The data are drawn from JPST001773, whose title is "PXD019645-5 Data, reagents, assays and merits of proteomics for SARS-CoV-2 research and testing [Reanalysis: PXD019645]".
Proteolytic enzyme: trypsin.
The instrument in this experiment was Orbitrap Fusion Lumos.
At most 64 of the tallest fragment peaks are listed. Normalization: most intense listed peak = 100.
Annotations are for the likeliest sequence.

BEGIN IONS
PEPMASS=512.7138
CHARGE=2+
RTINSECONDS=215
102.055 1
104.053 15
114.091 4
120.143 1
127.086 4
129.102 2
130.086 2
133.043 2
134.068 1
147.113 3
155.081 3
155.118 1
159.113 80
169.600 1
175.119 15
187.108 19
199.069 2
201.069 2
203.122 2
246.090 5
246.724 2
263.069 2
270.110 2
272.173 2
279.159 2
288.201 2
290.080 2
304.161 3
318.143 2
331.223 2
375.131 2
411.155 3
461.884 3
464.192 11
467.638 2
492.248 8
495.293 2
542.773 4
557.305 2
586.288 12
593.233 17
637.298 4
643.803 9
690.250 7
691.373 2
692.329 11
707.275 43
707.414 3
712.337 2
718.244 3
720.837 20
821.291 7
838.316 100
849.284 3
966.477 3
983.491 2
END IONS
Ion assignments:
102.055	imm E
104.053	imm M
133.043	imm C(cam)
159.113	a2
175.119	y1
187.108	b2
246.090	int. MN
290.080	int. EC(+57.02)
304.161	y2
375.131	int. MNE
464.192	y3
593.233	y4
690.250	y5-NH3
707.275	y5
821.291	y6-NH3
838.316	y6
Sequences that fit:
1. SVMNEC(+57.02)ER (high)
Monoisotopic mass: 1023.4114 Da
Precursor mass error: +1.6 ppm
Cleavages seen: 6 of 7
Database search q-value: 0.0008
Observed mass: 1023.413 Da
Residues the ladder does not order: S1-V2